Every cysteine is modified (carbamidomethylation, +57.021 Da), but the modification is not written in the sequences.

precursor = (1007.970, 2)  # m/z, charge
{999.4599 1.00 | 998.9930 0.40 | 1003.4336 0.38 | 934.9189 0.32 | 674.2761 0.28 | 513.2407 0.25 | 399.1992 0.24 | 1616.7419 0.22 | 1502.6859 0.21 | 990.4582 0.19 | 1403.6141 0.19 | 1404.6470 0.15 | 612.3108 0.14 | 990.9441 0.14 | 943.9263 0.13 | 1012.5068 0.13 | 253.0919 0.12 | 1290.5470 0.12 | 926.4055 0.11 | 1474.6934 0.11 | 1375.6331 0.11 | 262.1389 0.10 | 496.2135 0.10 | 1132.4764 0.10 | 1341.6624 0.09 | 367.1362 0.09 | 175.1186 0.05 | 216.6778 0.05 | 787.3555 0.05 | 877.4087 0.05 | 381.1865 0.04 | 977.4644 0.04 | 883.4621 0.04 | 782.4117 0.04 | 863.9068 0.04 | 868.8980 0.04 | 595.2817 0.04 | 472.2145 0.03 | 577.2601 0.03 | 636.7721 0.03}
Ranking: {"RGEESDITDETGIVNHDK": "99%"}
Modified residues: none | Calculated monoisotopic mass: 2013.9239 Da | Explained intensity: 78% | Bond coverage: 12 of 17 | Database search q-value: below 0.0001 | From protein: Dioxygenase hydroxylase component alpha subunit (FRAAL3402, Q0RKB2) | Measured neutral mass: 2013.925 Da | Residues whose order the peaks leave open: R1-E4, S5-D6, T8-D9
Identified fragments: HD internal 253.0919; y2 262.1389; NHD internal 367.1362; y3-H2O 381.1865; y3 399.1992; b4 472.2145; y4-NH3 496.2135; y4 513.2407; y5-NH3 595.2817; y5 612.3108; b12-H2O²⁺ 636.7721; b6 674.2761; y7 782.4117; b7 787.3555; b16-NH3²⁺ 868.8980; b16²⁺ 877.4087; y8 883.4621; b17-NH3²⁺ 926.4055; b17²⁺ 934.9189; parent-NH3²⁺ 999.4599; b9 1003.4336; y9 1012.5068; b10 1132.4764; b12 1290.5470; y12 1341.6624; a13 1375.6331; b13 1403.6141; b14 1502.6859; b15 1616.7419

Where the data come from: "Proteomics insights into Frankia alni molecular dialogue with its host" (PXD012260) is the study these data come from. Species: Frankia alni ACN14a. Recorded for this sample: strain: ACN14a. Digestion enzyme: trypsin. Instrument | Q Exactive.